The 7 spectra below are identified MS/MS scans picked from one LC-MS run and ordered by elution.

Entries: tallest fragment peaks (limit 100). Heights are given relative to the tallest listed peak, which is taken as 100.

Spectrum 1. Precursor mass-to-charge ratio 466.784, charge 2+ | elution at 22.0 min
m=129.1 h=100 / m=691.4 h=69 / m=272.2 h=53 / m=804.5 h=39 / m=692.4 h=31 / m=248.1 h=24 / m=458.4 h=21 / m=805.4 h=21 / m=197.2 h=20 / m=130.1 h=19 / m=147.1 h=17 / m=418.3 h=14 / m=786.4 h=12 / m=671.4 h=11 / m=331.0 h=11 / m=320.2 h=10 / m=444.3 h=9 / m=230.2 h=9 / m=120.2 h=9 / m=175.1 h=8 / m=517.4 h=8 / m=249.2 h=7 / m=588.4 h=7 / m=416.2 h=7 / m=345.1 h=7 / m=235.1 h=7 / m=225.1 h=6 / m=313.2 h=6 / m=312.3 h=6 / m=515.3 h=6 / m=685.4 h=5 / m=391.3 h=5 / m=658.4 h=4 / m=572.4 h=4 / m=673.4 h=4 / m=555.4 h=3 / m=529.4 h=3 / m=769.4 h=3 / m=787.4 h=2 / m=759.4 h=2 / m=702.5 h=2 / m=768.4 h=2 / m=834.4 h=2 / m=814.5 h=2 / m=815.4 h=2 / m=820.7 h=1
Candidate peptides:
  KICAVGITK (confidence 0.90)
Assigned peaks:
129.1  y1-H2O+
147.1  y1+
225.1  b2-NH3+
230.2  y2-H2O+
248.1  y2+
345.1  b3+
416.2  b4+
418.3  y4+
515.3  b5+
517.4  y5+
555.4  b6-NH3+
572.4  b6+
588.4  y6+
673.4  y7-H2O+
685.4  b7+
691.4  y7+
692.4  y7+ iso1
768.4  b8-H2O+
769.4  b8-NH3+
786.4  b8+
804.5  y8+
805.4  y8+ iso1

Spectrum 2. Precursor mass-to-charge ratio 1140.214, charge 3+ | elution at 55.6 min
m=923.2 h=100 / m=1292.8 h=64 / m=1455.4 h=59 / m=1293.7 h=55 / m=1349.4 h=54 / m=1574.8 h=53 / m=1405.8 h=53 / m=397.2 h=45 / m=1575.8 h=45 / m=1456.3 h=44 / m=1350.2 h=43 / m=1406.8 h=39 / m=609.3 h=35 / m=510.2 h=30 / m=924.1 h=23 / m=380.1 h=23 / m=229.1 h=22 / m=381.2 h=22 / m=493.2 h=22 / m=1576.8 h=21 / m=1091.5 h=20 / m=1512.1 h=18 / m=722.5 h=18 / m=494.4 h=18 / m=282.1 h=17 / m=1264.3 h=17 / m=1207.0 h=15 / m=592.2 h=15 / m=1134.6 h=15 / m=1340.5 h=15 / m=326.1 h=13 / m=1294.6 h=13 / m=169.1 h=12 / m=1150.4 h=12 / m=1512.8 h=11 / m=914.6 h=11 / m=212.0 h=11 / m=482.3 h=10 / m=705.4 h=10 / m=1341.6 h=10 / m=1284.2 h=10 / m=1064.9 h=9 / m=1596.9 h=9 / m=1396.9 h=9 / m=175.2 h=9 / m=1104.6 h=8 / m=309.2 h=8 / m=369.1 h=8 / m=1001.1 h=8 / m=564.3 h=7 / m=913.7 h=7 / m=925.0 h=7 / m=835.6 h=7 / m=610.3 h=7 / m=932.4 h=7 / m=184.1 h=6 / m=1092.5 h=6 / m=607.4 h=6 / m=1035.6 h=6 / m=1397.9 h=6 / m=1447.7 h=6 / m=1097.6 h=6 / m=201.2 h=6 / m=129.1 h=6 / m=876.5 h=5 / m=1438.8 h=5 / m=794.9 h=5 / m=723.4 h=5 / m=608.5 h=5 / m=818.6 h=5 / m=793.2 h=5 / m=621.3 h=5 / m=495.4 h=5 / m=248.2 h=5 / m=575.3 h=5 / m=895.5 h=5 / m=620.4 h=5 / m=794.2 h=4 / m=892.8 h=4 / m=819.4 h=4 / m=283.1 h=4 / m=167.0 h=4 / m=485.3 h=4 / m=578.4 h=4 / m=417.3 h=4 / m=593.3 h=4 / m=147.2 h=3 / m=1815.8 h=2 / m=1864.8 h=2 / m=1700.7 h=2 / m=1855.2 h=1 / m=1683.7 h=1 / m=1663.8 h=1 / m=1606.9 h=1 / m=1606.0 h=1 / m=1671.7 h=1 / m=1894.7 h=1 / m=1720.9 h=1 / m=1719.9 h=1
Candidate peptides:
  NNPAIVIIGNNGQIHYDHQNDGASQALASCQR (confidence 0.90)
Assigned peaks:
175.2  y1+
201.2  a2+
212.0  b2-NH3+
229.1  b2+
309.2  b3-NH3+
326.1  b3+
369.1  a4+
380.1  b4-NH3+
397.2  b4+
482.3  a5+ or y9++
493.2  y4+
510.2  b5+
564.3  y5+
592.2  b6-NH3+
593.3  b6-NH3+ iso1
609.3  b6+
610.3  b6+ iso1
705.4  b7-NH3+ or y19+++
722.5  b7+
723.4  b7+ iso1
835.6  b8+
876.5  y8+
932.4  y17++
1001.1  y18++
1091.5  y11+
1092.5  y11+ iso1
1134.6  parent-H2O+++
1150.4  y21++
1207.0  y22++
1264.3  y23++
1292.8  y24++
1349.4  y25++
1405.8  y26++
1455.4  y27++
1512.1  y28++
1700.7  y16+

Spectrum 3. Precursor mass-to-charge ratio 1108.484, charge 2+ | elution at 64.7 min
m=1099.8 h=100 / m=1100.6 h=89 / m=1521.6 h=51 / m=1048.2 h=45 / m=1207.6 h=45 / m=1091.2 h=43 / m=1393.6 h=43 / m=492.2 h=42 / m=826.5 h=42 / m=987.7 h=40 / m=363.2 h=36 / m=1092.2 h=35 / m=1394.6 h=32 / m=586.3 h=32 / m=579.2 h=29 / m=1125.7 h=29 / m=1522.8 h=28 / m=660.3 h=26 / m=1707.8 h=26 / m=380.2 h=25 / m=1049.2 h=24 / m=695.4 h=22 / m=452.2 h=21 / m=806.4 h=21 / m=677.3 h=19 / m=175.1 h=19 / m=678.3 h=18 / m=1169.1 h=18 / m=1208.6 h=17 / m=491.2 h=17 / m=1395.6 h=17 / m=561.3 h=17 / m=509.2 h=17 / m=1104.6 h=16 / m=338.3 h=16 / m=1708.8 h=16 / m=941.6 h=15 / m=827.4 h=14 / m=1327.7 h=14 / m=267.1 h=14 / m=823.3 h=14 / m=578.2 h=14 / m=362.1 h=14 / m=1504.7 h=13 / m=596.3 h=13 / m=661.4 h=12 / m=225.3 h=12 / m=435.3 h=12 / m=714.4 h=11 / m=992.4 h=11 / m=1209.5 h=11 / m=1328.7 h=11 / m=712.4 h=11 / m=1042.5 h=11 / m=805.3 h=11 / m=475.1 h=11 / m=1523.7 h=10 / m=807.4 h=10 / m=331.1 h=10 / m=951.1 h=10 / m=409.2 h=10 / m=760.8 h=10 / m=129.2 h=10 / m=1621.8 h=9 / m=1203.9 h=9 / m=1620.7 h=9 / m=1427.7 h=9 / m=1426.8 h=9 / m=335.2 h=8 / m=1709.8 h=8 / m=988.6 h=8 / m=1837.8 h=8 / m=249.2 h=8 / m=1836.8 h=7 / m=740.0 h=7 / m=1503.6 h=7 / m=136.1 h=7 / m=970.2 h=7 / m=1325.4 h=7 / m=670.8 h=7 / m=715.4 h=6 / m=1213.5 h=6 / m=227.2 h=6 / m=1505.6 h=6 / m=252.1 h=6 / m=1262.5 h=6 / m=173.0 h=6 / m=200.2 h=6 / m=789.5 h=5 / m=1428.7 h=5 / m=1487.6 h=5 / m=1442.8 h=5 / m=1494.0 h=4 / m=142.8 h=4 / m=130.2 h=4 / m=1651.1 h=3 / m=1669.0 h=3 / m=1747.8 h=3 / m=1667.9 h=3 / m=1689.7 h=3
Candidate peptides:
  QNHESVQWCYDNFINYR (confidence 0.90)
Assigned peaks:
136.1  Y immonium
175.1  y1+
338.3  y2+
362.1  b3-H2O+
363.2  b3-NH3+
380.2  b3+
435.3  y3-NH3+
452.2  y3+
491.2  b4-H2O+
492.2  b4-NH3+
509.2  b4+
578.2  b5-H2O+
579.2  b5-NH3+
596.3  b5+
677.3  b6-H2O+
695.4  b6+
712.4  y5+
805.3  b7-H2O+
806.4  b7-NH3+
807.4  b7-NH3+ iso1
823.3  b7+
826.5  y6+
827.4  y6+ iso1
941.6  y7+
987.7  y15++
992.4  b8-NH3+
1099.8  parent-H2O++
1104.6  y8+
1207.6  y9+
1208.6  y9+ iso1
1393.6  y10+
1394.6  y10+ iso1
1487.6  b12-NH3+
1503.6  y11-H2O+
1504.7  b12+ or y11-NH3+
1521.6  y11+
1522.8  y11+ iso1
1620.7  y12+
1621.8  y12+ iso1
1689.7  y13-H2O+
1707.8  y13+
1708.8  y13+ iso1
1747.8  b14-NH3+
1836.8  y14+
1837.8  y14+ iso1

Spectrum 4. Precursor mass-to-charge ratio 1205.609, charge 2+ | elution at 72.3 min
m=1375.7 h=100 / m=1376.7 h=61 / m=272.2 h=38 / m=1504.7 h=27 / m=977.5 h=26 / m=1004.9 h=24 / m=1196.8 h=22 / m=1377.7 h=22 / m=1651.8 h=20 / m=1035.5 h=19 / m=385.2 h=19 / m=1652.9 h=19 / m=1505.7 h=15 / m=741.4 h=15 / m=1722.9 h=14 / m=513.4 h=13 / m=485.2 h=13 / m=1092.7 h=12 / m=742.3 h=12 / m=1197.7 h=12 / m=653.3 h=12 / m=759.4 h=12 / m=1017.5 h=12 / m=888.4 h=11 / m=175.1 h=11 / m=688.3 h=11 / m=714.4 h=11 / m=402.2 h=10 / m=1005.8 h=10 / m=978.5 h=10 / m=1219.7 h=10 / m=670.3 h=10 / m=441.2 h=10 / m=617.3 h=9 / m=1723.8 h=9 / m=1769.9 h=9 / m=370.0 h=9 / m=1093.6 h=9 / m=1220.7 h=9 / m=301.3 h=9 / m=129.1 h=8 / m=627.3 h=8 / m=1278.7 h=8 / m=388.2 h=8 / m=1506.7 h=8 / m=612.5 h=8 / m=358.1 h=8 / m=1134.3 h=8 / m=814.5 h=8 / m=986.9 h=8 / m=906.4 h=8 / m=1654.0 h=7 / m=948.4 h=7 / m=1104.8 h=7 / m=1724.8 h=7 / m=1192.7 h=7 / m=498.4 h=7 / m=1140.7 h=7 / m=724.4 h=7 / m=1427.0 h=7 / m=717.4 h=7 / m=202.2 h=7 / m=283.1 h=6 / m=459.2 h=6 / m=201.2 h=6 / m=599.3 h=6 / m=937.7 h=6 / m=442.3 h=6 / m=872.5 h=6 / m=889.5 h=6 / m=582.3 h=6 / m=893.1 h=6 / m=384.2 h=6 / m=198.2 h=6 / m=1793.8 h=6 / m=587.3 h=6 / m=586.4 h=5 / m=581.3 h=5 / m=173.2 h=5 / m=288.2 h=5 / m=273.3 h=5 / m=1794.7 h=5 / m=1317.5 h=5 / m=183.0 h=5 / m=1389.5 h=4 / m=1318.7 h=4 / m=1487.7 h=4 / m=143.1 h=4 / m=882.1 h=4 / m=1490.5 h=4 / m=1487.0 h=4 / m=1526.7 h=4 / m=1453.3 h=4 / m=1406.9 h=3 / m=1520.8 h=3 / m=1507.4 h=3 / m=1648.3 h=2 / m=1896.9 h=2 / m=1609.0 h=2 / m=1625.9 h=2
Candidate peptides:
  NSVTGGTAAFEPSVDYCVVKIPR (confidence 0.90)
Assigned peaks:
175.1  y1+
272.2  y2+
283.1  b3-H2O+
301.3  b3+
384.2  b4-H2O+
385.2  y3+
402.2  b4+
441.2  b5-H2O+
459.2  b5+
513.4  y4+
599.3  b7-H2O+
612.5  y5+
617.3  b7+
670.3  b8-H2O+
688.3  b8+
741.4  b9-H2O+
759.4  b9+
814.5  y7+
888.4  b10-H2O+
906.4  b10+
977.5  y8+
978.5  y8+ iso1
1017.5  b11-H2O+
1035.5  b11+
1092.7  y9+
1093.6  y9+ iso1
1196.8  parent-H2O++
1219.7  b13+
1220.7  b13+ iso1
1278.7  y11+
1375.7  y12+
1376.7  y12+ iso1
1487.7  y13-NH3+
1504.7  y13+
1505.7  y13+ iso1
1651.8  y14+
1652.9  y14+ iso1
1722.9  y15+
1723.8  y15+ iso1
1793.8  y16+
1794.7  y16+ iso1

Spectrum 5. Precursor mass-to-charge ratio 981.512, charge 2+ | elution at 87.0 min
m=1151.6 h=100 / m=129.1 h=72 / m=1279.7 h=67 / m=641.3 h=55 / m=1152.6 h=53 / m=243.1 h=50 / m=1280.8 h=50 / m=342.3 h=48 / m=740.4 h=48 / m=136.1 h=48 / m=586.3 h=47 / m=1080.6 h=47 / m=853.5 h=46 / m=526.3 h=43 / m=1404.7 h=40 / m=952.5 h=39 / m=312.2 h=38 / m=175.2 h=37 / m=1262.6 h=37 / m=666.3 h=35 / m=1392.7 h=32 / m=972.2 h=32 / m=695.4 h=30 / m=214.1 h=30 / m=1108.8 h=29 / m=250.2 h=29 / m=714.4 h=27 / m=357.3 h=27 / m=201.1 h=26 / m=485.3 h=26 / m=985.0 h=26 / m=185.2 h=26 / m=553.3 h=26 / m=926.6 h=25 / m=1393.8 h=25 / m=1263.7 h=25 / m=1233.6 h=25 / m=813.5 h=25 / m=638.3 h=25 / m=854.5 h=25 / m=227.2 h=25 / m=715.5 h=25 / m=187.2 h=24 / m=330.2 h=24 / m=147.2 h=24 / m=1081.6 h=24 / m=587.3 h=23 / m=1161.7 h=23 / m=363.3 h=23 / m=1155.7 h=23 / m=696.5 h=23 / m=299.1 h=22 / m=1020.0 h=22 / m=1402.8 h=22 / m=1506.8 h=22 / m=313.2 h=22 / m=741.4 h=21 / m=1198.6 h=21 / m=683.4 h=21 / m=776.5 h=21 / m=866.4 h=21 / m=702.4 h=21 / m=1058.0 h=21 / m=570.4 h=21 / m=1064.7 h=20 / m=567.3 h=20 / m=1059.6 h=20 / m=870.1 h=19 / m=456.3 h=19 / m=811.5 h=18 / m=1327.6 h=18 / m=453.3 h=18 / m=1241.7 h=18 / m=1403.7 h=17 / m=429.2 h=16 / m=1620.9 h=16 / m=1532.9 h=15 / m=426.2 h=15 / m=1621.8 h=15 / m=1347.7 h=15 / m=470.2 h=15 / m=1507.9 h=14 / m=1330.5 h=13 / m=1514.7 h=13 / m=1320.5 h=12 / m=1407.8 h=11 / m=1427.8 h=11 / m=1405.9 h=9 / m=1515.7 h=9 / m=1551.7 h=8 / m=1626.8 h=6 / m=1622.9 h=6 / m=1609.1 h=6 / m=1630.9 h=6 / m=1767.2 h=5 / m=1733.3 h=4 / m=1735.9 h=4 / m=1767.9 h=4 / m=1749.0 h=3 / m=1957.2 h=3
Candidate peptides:
  VNQNNLQAQVIVDYLCK (confidence 0.90)
Assigned peaks:
129.1  y1-H2O+
136.1  Y immonium
147.2  y1+
214.1  b2+
250.2  y2+
342.3  b3+
363.3  y3+
456.3  b4+
526.3  y4+
553.3  b5-NH3+
570.4  b5+
641.3  y5+
666.3  b6-NH3+
683.4  b6+
740.4  y6+
741.4  y6+ iso1
811.5  b7+
853.5  y7+
854.5  y7+ iso1
952.5  y8+
972.2  parent-H2O++
1080.6  y9+
1081.6  y9+ iso1
1151.6  y10+
1152.6  y10+ iso1
1262.6  y11-NH3+
1263.7  y11-NH3+ iso1
1279.7  y11+
1280.8  y11+ iso1
1392.7  y12+
1393.8  y12+ iso1
1506.8  y13+
1507.9  y13+ iso1
1620.9  y14+
1621.8  y14+ iso1
1749.0  y15+

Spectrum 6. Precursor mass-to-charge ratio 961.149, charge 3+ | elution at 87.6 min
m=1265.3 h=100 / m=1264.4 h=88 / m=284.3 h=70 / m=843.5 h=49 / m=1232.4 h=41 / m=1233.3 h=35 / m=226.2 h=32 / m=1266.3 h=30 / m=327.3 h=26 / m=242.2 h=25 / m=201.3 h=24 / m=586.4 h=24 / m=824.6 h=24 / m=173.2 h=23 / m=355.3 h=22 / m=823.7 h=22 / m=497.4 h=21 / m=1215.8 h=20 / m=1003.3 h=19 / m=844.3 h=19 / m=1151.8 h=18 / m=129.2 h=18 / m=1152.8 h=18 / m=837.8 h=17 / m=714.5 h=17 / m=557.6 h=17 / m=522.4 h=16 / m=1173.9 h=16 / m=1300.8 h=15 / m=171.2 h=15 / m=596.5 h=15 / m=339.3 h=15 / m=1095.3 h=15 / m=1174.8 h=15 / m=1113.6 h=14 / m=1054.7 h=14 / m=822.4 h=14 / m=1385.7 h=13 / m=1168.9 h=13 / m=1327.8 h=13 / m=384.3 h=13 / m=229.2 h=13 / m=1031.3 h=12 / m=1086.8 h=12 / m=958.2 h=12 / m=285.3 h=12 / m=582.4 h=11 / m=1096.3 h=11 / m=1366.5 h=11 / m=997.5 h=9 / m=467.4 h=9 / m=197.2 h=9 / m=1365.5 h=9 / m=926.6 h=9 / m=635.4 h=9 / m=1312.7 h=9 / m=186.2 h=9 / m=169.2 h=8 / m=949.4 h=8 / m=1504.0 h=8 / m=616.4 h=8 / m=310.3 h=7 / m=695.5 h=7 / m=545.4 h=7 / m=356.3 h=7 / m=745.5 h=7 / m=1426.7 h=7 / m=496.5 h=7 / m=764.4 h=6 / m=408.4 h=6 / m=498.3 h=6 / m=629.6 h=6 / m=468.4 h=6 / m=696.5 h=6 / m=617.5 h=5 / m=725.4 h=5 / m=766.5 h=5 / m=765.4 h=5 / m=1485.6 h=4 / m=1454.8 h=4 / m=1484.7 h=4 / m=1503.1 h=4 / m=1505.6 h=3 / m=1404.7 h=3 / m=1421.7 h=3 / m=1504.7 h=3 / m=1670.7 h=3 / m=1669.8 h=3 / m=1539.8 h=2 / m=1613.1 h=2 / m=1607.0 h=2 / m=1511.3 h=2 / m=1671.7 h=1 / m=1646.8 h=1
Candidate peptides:
  LGLAPQIQDLYGKVDFTEEEINNM[+15.9949]K (confidence 0.99)
Molecular formula: C127H201N31O43S
Assigned peaks:
129.2  y1-H2O+
171.2  b2+
284.3  b3+
327.3  a4+
355.3  b4+
356.3  b4+ iso1
408.4  y3+
522.4  y4+
557.6  y14+++
635.4  y5+ or b12++
764.4  y6+
843.5  y21+++
1031.3  y17++
1095.3  y18++
1151.8  y19++
1215.8  y20++
1264.4  y21++
1385.7  y11+
1484.7  y12+
1485.6  y12+ iso1
1669.8  y14+
1670.7  y14+ iso1

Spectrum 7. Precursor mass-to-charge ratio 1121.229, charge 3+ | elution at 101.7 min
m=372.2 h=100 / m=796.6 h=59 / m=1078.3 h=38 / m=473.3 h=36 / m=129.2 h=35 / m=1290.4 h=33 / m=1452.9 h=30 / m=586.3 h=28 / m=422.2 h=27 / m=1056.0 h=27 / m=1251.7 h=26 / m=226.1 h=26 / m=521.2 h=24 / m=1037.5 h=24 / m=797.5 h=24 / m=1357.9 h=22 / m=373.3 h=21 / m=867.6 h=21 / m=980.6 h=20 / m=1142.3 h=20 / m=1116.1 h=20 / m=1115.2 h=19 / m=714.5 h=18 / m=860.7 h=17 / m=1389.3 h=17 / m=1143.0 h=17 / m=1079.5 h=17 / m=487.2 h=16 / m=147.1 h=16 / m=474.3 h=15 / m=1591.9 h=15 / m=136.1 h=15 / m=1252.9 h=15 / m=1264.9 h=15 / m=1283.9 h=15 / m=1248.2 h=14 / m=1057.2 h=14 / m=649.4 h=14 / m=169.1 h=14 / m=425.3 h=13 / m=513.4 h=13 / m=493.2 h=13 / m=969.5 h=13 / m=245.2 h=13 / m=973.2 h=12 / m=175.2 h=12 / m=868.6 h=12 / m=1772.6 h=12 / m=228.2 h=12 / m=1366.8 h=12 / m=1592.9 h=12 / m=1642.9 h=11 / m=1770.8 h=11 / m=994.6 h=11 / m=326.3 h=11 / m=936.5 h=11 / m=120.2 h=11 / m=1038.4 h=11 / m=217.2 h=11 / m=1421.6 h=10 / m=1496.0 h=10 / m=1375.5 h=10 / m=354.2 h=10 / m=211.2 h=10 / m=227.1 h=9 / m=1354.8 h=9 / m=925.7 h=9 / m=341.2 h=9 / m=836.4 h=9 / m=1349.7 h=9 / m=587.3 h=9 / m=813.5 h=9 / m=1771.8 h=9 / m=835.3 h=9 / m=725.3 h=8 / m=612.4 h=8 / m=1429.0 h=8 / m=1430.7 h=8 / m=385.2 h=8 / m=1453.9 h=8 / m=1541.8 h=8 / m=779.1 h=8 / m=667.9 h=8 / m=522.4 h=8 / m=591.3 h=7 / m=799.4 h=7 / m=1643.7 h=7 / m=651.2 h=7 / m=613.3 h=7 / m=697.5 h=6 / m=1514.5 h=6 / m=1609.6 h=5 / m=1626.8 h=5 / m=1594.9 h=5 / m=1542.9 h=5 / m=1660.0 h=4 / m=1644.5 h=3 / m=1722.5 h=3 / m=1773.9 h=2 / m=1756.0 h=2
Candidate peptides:
  [-17.0265]-QYFVQWCADRNFTKPQDGDVIAPLITPQK (confidence 0.90)
Assigned peaks:
120.2  F immonium
129.2  y1-H2O+
136.1  Y immonium
147.1  y1+
354.2  y3-H2O+
372.2  y3+
373.3  y3+ iso1
422.2  b3+
473.3  y4+
474.3  y4+ iso1
493.2  a4+
521.2  b4+
522.4  b4+ iso1
586.3  y5+
587.3  y5+ iso1
649.4  b5+
796.6  y7+ or y15++
835.3  b6+
860.7  y16++
867.6  y8+
868.6  y8+ iso1
925.7  b15-H2O++
980.6  y9+
1056.0  b17++
1078.3  y28-H2O+++
1115.2  parent-H2O+++
1142.3  b19++
1248.2  b21++
1251.7  y12+
1252.9  y12+ iso1
1283.9  b22++
1349.7  y13-NH3+
1366.8  y13+
1421.6  y25++
1496.0  b26++
1541.8  b12+
1542.9  b12+ iso1
1591.9  y15+
1592.9  y15+ iso1
1770.8  b14+
1771.8  b14+ iso1

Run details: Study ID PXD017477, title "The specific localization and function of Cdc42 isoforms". Sample from Homo sapiens. GFP-Trap pull-down from transfected HEK cell lysates, on-bead trypsin/LysC digestion, C18 StageTip desalting; nanoLC C18 50 cm, 100 min gradient, Orbitrap Fusion with HCD and ion-trap MS/MS; Sequest HT/Proteome Discoverer search results (.msf). Sample conditions: strain: HEK; material: cell lysate; extract: GFP-Trap immunoprecipitation, on-bead trypsin/LysC digest; time: 2 days after transfection. Digestion was done with trypsin. Spectra were recorded on Orbitrap Fusion using HCD fragmentation. The fragment scans are low resolution (about ±0.5 m/z).